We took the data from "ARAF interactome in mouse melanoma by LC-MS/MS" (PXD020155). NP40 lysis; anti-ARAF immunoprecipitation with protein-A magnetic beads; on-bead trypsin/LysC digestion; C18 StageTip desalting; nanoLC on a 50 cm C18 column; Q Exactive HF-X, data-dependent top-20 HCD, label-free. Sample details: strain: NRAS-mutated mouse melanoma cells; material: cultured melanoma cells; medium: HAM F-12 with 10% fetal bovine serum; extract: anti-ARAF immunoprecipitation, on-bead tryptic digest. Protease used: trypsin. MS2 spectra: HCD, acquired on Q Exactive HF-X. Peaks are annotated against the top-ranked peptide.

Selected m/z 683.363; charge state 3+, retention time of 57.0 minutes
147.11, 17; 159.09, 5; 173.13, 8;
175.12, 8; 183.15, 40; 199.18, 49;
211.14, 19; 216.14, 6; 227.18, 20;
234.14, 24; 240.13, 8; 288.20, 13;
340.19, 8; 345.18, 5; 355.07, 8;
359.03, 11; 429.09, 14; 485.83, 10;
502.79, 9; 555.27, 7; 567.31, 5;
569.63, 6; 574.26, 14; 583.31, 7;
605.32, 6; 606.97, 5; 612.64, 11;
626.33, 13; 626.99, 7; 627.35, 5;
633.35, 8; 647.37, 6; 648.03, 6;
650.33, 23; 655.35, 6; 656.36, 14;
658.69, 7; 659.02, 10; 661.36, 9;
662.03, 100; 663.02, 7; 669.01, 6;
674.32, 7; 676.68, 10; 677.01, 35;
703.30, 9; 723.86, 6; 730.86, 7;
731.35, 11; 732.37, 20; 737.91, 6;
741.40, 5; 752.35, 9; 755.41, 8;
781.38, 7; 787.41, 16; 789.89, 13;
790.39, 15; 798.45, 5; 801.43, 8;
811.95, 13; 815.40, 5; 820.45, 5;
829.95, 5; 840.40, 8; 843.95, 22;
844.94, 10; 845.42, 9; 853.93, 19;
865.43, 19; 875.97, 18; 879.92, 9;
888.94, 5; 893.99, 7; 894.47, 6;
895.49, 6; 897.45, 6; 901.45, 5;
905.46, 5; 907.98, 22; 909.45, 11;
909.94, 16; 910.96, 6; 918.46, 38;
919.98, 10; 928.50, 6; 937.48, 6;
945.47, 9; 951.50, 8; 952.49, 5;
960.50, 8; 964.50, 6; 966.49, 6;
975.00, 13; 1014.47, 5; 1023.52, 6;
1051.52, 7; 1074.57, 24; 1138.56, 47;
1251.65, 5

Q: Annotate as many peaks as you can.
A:
147.11: y1
234.14: y2
485.83: y8(2+)
737.91: y12(2+)
574.26: b5
703.30: b6
674.32: b11(2+)
730.86: b12(2+)
787.41: b13(2+)
843.95: b14(2+)
907.98: b15(2+)
951.50: b16(2+)
216.14: y2-H2O
345.18: y3-NH3
894.47: y15-NH3(2+)
662.03: prec-CH4SO(3+)

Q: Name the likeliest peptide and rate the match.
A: SRNTDEM[Oxidation]VELRILLQSK (high, 99%)
Looks chimeric with: IISSVIM[Oxidation]TEDIK (2+), giving b2 227.18, y5 605.32, y6 752.35, y7 865.43, y10 1138.56, y11 1251.65